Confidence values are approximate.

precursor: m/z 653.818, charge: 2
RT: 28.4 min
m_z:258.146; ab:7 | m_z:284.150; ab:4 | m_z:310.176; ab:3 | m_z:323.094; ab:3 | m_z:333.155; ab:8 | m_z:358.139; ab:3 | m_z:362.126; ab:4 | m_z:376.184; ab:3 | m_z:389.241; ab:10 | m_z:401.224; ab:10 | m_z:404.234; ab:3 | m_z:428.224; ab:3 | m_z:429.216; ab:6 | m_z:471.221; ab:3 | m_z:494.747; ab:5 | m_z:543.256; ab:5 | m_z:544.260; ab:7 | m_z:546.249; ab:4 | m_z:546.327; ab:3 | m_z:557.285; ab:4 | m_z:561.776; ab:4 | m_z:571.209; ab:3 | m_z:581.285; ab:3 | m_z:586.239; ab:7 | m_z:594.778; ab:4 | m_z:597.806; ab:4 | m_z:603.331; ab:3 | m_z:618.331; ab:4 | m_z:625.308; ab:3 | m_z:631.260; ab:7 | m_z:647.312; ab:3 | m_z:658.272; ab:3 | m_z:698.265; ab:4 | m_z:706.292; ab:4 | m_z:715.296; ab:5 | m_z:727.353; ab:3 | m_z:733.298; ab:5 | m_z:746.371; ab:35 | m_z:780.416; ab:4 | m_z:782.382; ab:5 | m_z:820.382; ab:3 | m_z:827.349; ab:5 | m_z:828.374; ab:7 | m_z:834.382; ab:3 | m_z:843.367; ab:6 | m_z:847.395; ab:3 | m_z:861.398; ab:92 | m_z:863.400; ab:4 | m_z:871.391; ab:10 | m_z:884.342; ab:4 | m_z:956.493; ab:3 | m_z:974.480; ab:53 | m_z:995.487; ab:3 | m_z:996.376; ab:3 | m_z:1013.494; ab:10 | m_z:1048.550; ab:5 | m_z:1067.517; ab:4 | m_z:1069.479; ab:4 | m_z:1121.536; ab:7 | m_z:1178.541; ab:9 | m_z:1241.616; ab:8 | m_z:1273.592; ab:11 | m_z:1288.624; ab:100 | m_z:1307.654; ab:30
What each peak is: y2-H2O (258.146) | b3 (333.155) | internal DNQ (358.139) | y3 (389.241) | b4-NH3 (429.216) | internal DNQL (471.221) | b5-H2O (543.256) | y6 (746.371) | y7 (861.398) | y8 (974.480)
Possible peptides:
1. QGFIDDNQLEK [confident, 99%]
PTMs: none
Elemental formula: C56H87N15O21
Monoisotopic mass: 1305.6201 Da
Backbone bonds with an ion: 4 of 10
Measured neutral mass: 1305.621 Da
Order not shown by the fragments: Q1-F3, D6-Q8, L9-K11

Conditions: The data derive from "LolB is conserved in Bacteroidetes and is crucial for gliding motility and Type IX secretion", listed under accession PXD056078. The sample material stems from Flavobacterium johnsoniae. The protease here was trypsin. Instrument | timsTOF Pro.